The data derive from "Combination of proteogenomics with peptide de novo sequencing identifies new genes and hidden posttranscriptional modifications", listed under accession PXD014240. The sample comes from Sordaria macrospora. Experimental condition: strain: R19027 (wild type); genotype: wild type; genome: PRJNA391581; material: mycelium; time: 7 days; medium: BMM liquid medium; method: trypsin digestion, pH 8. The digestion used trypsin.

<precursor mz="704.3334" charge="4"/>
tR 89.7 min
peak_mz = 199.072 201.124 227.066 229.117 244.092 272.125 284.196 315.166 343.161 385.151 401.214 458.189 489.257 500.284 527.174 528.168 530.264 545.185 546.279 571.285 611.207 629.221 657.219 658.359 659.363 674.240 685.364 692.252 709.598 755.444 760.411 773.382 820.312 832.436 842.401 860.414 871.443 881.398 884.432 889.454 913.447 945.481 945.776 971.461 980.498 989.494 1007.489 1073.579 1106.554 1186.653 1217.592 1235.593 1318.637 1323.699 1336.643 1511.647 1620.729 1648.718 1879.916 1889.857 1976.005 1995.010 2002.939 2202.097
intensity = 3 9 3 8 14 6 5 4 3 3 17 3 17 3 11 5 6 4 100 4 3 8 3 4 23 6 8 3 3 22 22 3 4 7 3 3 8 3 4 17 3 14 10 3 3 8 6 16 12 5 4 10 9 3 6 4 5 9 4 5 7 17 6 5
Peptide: EDENGFQPGLFDKDSFVETLGGWAR
Match confidence: probable, 90%
Alternatives: none in contention
Mods: none | Calculated mass: 2813.2933 Da | Precursor error: +4.0 ppm | Bonds covered: 8 of 24 | Precursor neutral mass: 2813.304 Da | Order not fixed by the main ion series: E1-G5, P8-V17, G22-R25
Fragment assignments: 546.279 (y5), 659.363 (y6), 760.411 (y7), 489.257 (y4), 889.454 (y8), 1995.010 (y18), 244.092 (int(EN)), 527.174 (b5-H2O), 201.124 (int(VE-CO)), 989.494 (y18-NH3^2+), 229.117 (int(VE)), 871.443 (y8-H2O), 530.264 (int(PGLFD)), 674.240 (b6-H2O), 820.312 (b7), 545.185 (b5), 658.359 (int(PGLFDK)), 227.066 (b2-H2O), 692.252 (b6)